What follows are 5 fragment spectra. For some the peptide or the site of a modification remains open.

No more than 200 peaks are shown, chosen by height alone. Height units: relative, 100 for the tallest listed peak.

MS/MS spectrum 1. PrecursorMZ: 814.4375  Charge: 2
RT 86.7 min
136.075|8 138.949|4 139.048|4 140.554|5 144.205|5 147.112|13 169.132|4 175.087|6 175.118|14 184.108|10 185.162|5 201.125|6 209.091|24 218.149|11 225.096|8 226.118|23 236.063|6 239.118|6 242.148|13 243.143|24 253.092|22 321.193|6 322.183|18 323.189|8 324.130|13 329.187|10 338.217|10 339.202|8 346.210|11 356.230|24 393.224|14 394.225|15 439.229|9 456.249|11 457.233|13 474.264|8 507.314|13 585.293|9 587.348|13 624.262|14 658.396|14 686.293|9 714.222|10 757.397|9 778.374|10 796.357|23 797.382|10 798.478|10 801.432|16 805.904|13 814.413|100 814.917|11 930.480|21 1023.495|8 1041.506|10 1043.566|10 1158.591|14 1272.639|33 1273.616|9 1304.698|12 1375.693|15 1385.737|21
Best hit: NKLNDLEE[+14.0157]ALQQAK [likely, 80%]; alternatively NKLNDLE[+14.0157]EALQQAK [unlikely, 10%]
Taxon: Homo sapiens
Observed mass: 1626.860 Da
Interpreted peaks (first sequence):
147.112 → y1
201.125 → y2-NH3
218.149 → y2
226.118 → b2-NH3
242.148 → int(LQ)
243.143 → b2
329.187 → y3-NH3
338.217 → b3-H2O
339.202 → b3-NH3
346.210 → y3
356.230 → b3
457.233 → y4-NH3
474.264 → y4
585.293 → b5
587.348 → y5
658.396 → y6
757.397 → y13++
801.432 → y7
805.904 → precursor-NH3++
930.480 → y8
1023.495 → b9-H2O
1041.506 → b9
1043.566 → y9
1158.591 → y10
1272.639 → y11
1385.737 → y12

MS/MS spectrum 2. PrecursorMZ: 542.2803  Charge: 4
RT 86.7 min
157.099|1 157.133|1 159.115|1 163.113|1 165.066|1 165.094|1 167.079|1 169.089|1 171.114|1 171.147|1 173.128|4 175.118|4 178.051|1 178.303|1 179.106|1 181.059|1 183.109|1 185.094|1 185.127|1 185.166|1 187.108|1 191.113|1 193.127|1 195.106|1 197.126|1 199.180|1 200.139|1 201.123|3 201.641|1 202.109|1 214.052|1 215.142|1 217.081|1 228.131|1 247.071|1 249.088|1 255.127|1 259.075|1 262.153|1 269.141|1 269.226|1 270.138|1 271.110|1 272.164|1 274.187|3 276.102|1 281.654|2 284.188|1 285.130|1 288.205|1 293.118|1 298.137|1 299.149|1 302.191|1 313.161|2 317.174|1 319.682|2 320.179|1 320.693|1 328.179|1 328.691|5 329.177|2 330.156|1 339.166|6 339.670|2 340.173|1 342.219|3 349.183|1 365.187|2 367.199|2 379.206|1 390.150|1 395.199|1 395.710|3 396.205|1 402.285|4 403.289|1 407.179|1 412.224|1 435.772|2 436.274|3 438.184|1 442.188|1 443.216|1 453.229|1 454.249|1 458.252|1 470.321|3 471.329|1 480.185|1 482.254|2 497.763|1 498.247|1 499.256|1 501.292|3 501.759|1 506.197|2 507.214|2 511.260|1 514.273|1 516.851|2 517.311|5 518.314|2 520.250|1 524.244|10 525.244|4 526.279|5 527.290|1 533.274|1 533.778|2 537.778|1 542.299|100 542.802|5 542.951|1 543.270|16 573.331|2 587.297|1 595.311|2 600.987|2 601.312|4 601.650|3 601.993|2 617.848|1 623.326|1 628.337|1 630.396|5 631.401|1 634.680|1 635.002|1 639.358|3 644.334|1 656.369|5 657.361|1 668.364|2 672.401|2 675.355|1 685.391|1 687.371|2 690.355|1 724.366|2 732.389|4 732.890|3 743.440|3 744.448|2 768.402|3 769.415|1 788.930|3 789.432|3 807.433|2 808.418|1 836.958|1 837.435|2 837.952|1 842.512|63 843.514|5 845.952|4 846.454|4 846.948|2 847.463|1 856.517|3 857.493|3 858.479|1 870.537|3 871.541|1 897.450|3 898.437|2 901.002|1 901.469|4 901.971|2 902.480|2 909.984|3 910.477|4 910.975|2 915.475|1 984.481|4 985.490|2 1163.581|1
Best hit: VTM[+15.9949]QNLNDRLASYLE[+14.0157]NVR [likely, 75%]
Observed mass: 2165.092 Da
Interpreted peaks:
173.128 → a2
175.118 → y1
201.123 → b2
274.187 → y2
395.710 → y6-NH3++
526.279 → y13+++
537.778 → precursor-H2O++++
601.312 → b10++
617.848 → y10++
675.355 → y11++
732.389 → y12++
732.890 → y12++ isotope
788.930 → y13++
789.432 → y6-H2O
807.433 → y6
836.958 → y14-H2O++
837.435 → y14-NH3++
845.952 → y14++
846.454 → y14++ isotope
846.948 → y14++ 2nd isotope
901.469 → y15-NH3++
901.971 → y15-NH3++ isotope
902.480 → y15-NH3++ 2nd isotope
909.984 → y15++

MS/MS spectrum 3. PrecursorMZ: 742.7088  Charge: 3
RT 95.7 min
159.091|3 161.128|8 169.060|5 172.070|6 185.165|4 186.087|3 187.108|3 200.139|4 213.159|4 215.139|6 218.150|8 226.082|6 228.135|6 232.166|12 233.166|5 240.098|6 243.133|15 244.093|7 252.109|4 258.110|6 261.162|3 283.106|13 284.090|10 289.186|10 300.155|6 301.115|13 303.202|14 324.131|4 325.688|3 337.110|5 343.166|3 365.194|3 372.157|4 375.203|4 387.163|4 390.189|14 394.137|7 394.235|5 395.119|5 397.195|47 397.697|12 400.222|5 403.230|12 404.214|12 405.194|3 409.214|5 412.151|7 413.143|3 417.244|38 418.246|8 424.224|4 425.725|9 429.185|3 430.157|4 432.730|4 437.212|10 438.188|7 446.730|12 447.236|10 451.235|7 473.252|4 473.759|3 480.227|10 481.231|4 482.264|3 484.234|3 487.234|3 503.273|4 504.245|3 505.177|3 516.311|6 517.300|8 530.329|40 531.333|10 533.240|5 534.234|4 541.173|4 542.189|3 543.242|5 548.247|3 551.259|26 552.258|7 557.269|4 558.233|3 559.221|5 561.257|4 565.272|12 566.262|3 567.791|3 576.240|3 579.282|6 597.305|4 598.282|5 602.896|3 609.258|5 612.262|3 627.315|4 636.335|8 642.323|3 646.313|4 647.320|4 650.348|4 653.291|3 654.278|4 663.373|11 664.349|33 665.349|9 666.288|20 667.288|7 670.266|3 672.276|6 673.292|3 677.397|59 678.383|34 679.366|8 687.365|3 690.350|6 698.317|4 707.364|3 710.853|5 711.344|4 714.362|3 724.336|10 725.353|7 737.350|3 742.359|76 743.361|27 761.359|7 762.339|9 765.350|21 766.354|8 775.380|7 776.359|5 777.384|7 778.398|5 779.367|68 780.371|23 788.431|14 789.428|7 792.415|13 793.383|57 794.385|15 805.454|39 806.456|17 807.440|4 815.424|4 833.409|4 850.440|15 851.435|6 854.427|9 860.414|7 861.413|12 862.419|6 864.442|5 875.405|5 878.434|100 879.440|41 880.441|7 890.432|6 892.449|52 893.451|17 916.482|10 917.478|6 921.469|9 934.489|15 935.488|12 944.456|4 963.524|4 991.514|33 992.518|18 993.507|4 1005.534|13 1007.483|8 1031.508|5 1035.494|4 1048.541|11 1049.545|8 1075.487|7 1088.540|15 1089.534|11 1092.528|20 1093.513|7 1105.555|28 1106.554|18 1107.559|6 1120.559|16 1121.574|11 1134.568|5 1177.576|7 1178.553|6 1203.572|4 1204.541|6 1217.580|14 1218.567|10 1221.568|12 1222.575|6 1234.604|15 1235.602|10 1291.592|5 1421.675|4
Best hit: LGEHNIEVLEGNEQ[+0.9840]FINAAK [probable, 95%]
Intensity explained: 25%
Observed mass: 2225.105 Da
Interpreted peaks:
200.139 → y2-H2O
218.150 → y2
283.106 → int(EGN-H2O)
289.186 → y3
300.155 → b3
301.115 → int(EGN)
324.131 → int(GEH)
365.194 → int(HNI)
375.203 → int(FIN)
397.195 → b7++
397.697 → b7++ isotope
403.230 → y4
430.157 → int(EGNE)
437.212 → b4
446.730 → b8++
503.273 → b9++
504.245 → int(Q[+0.9840]FIN)
516.311 → y5
533.240 → b5-H2O
534.234 → b5-NH3
551.259 → b5
552.258 → b5 isotope
567.791 → b10++
647.320 → b6-NH3
663.373 → y6
664.349 → b6
665.349 → b6 isotope
775.380 → b7-H2O
776.359 → b7-NH3
792.415 → y7
793.383 → b7
794.385 → b7 isotope
892.449 → b8
893.451 → b8 isotope
921.469 → y8
1005.534 → b9
1092.528 → y10
1134.568 → b10
1203.572 → y11-H2O
1204.541 → y11-NH3
1221.568 → y11
1222.575 → y11 isotope

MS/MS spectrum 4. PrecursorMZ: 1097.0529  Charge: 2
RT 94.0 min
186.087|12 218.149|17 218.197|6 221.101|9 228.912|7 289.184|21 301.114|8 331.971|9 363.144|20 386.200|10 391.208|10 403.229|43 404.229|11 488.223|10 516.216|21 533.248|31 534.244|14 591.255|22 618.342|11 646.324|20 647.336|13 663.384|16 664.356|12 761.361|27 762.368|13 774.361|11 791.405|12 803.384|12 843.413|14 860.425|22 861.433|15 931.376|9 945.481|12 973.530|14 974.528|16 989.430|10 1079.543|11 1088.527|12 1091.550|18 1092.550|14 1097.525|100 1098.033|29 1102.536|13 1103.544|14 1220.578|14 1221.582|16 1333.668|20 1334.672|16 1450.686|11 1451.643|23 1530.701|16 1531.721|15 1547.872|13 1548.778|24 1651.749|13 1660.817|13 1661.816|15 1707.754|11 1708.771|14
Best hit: LGE[-18.0106]HNIDVLEGNEQFINAAK [probable, 85%]
Intensity explained: 49%
Taxon: Sus scrofa
Observed mass: 2192.091 Da
Interpreted peaks:
186.087 → int(NA)
218.149 → y2
289.184 → y3
301.114 → int(EGN)
386.200 → y4-NH3
403.229 → y4
404.229 → y4 isotope
516.216 → b5-NH3
533.248 → b5
646.324 → b6
663.384 → y6
761.361 → b7
762.368 → b7 isotope
843.413 → b8-NH3
860.425 → b8
861.433 → b8 isotope
1088.527 → precursor-NH3++
1091.550 → y10
1092.550 → y10 isotope
1102.536 → b10
1103.544 → b10 isotope
1220.578 → y11
1221.582 → y11 isotope
1333.668 → y12
1334.672 → y12 isotope
1530.701 → b14
1660.817 → y15
1661.816 → y15 isotope

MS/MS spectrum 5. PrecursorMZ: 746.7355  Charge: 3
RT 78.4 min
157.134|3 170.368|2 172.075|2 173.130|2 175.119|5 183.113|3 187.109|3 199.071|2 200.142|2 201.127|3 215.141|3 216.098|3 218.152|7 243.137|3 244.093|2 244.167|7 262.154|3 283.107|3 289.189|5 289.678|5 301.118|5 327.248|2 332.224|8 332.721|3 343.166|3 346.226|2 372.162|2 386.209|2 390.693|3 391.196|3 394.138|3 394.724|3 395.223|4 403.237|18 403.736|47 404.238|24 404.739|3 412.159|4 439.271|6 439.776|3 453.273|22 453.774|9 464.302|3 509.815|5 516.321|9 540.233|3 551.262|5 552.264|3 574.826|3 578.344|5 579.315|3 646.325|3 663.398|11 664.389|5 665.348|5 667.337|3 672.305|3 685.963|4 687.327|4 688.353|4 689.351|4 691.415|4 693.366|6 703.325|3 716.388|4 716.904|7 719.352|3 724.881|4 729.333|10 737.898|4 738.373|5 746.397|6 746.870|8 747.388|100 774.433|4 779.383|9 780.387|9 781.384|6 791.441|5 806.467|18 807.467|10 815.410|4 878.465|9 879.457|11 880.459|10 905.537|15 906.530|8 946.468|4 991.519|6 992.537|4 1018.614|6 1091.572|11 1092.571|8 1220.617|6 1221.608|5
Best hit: LGEHNIK[+14.0157]VLEGNEQFINAAK [unlikely, 30%]; alternatively LGE[+14.0157]HNIKVLEGNEQFINAAK [unlikely, 10%]
Observed mass: 2237.185 Da
Interpreted peaks (first sequence):
200.142 → y2-H2O
201.127 → y2-NH3
218.152 → y2
283.107 → int(EGN-H2O)
289.189 → y3
301.118 → int(EGN)
386.209 → y4-NH3
394.724 → b7-H2O++
395.223 → b7-NH3++
403.237 → y4
403.736 → b7++
404.238 → b7++ isotope
404.739 → b7++ 2nd isotope
453.273 → b8++
453.774 → b8++ isotope
509.815 → b9++
516.321 → y5
551.262 → b5
552.264 → b5 isotope
646.325 → b6-H2O
663.398 → y6
667.337 → y12++
774.433 → y7-NH3
791.441 → y7
806.467 → b7
807.467 → b7 isotope
905.537 → b8
1018.614 → b9
1091.572 → y10
1092.571 → y10 isotope
1220.617 → y11

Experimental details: Species of origin: Homo sapiens. Recorded for this sample: strain: Caco2; material: cell lysate immunoprecipitate. The digest was prepared with trypsin. These are HCD spectra acquired on Q Exactive HF.